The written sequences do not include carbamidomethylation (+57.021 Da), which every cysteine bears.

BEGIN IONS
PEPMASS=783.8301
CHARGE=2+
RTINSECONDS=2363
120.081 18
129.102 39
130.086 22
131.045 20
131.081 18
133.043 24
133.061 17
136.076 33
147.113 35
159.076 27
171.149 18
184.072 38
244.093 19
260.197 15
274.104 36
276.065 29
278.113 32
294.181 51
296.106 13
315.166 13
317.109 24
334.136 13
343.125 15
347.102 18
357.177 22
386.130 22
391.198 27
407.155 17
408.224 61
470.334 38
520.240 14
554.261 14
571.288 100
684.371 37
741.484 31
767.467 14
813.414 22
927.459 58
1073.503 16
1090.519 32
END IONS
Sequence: (carb)-SADCYNEIYNFK (fairly confident)
Modified residues: carbamylation on the N-terminus
Elemental formula: C68H95N17O24S
Calculated mass: 1565.6457 Da
Mass error: -0.0 ppm
Matched intensity: 74%
Backbone bonds with an ion: 10 of 11
From protein: Transmembrane protein 87A (Tmem87a, Q8BXN9)
Taxon: Mus musculus
Measured neutral mass: 1565.646 Da
Stretches of unproven order: A2-D3
Annotation: 120.08 (F immonium), 129.10 (y1-H2O), 130.09 (y1-NH3), 131.05 (b1), 133.04 (C(cam) immonium), 136.08 (Y immonium), 147.11 (y1), 184.07 (b2-H2O), 244.09 (internal-NE), 276.07 (internal-DC), 278.11 (internal-YN), 294.18 (y2), 317.11 (b3), 347.10 (internal-ADC), 357.18 (internal-NEI), 391.20 (y3-NH3), 407.16 (internal-YNE), 408.22 (y3), 520.24 (internal-YNEI), 554.26 (y4-NH3), 571.29 (y4), 684.37 (y5), 813.41 (y6), 927.46 (y7), 1073.50 (y8-NH3), 1090.52 (y8)

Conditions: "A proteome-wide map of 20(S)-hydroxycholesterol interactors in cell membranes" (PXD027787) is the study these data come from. Species of origin: Mus musculus. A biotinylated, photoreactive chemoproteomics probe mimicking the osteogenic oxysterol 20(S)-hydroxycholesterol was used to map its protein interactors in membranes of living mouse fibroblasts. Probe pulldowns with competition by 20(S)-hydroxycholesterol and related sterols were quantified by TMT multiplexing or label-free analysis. Sample details: strain: NIH3T3; material: cell lysate; extract: biotinylated 20(S)-hydroxycholesterol probe pulldown. The enzyme used for digestion was trypsin. These are HCD spectra.